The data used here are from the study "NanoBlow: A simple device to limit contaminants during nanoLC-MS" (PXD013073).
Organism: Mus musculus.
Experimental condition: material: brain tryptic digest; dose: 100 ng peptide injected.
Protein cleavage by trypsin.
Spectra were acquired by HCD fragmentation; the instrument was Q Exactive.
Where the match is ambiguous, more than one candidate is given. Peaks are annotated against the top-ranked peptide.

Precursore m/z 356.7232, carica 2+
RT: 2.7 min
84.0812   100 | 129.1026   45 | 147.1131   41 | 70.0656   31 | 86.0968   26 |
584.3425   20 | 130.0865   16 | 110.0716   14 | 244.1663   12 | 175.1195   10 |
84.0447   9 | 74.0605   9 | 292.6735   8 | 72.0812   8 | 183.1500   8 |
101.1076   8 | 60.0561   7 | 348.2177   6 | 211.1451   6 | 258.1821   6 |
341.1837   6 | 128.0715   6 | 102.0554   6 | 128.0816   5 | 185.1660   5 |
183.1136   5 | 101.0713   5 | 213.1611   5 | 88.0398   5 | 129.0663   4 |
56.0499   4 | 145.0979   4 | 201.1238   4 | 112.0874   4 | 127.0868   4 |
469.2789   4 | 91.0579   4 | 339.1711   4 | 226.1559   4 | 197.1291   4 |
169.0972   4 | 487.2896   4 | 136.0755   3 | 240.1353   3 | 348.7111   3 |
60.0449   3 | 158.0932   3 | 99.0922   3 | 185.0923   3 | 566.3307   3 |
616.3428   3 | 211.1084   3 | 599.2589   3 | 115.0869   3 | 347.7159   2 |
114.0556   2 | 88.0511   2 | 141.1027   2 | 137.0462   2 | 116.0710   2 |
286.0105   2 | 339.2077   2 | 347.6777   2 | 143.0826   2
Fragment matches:
y1 +K: 147.1131
y2 +P: 244.1663
y5 +AAT: 487.2896
y6 +P: 584.3425
y6 2+: 292.6735
b2 +KP: 226.1559
b5 +AAT: 469.2789
b6 +P: 566.3307
y1-H2O: 129.1026
y1-NH3: 130.0865
a1: 101.1076
precursor-H2O 2+: 347.7159
int(PAA): 240.1353
int(PAAT): 341.1837
imm(P): 70.0656
imm(T): 74.0605
imm(K-NH3): 84.0812
Matches:
1) KPAATPK (prob. 90%)